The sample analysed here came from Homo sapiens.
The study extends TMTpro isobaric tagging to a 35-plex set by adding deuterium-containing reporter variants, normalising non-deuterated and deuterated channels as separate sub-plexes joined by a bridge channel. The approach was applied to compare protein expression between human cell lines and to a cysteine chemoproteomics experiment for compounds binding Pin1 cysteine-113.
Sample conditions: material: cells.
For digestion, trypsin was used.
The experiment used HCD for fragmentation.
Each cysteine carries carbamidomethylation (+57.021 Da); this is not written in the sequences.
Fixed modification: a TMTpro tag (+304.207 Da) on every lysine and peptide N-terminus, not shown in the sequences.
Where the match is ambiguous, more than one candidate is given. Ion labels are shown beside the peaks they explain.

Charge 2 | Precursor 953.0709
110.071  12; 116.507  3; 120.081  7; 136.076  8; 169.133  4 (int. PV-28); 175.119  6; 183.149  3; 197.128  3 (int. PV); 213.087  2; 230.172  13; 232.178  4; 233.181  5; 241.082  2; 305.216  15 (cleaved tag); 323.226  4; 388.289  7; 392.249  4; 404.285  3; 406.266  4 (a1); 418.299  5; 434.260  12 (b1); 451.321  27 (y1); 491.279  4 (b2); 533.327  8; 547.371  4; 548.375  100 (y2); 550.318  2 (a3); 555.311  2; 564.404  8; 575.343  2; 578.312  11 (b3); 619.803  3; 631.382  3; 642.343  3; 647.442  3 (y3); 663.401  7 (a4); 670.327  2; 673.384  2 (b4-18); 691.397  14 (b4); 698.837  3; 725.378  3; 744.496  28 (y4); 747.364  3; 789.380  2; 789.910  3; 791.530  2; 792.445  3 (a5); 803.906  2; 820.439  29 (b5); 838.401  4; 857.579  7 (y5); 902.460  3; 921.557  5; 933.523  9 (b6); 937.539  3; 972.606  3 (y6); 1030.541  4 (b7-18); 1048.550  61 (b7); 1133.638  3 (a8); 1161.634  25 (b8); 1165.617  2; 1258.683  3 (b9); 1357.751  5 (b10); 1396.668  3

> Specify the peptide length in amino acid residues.
Its length is 12 residues.

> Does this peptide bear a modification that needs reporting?
No, none.

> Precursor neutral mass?
Computed: 1904.127 Da. Method: (m/z − 1.00728) × 2.

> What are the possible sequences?
EGSIEIDIPVPK
Match confidence: probable, 90%